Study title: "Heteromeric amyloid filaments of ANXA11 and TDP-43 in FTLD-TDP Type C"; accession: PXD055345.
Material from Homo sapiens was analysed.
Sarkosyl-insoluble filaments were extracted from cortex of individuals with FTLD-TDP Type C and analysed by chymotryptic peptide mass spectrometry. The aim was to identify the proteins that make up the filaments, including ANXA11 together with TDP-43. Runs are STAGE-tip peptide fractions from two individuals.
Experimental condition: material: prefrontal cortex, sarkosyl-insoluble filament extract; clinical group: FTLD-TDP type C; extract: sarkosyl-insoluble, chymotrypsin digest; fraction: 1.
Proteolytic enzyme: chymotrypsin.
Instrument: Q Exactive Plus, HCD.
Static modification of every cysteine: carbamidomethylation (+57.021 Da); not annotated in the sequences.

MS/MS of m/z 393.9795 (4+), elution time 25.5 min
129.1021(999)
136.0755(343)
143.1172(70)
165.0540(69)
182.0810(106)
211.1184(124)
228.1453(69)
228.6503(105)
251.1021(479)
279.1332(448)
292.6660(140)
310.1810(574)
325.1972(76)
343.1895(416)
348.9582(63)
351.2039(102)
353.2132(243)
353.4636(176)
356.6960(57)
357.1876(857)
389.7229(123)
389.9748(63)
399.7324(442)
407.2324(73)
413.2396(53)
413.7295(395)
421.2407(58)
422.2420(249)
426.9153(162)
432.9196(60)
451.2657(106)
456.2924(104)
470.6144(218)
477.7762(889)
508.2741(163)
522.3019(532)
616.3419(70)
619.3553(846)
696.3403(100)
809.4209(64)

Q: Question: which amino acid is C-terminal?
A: The residue is tyrosine (Y).

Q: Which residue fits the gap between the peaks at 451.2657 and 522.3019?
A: The match is alanine (A): gap 71.0362, residue mass 71.0371.

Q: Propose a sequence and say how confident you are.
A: ARAERELKPARIY [firm, 99%]

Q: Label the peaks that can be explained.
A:
- 182.0810: y1
- 451.2657: y3
- 522.3019: y4
- 619.3553: y5
- 310.1810: y5^2+
- 228.1453: b2
- 292.6660: b5^2+
- 357.1876: b6^2+
- 413.7295: b7^2+
- 477.7762: b8^2+
- 351.2039: b9^3+
- 426.9153: b11^3+
- 211.1184: b2-NH3
- 696.3403: b6-NH3
- 809.4209: b7-NH3
- 389.7229: prec-NH3^4+
- 325.1972: internal PAR
- 136.0755: imm(Y)
- 389.9748: prec-NH3^4+ isotope

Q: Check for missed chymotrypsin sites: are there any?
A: 1; cleavage was missed after L7.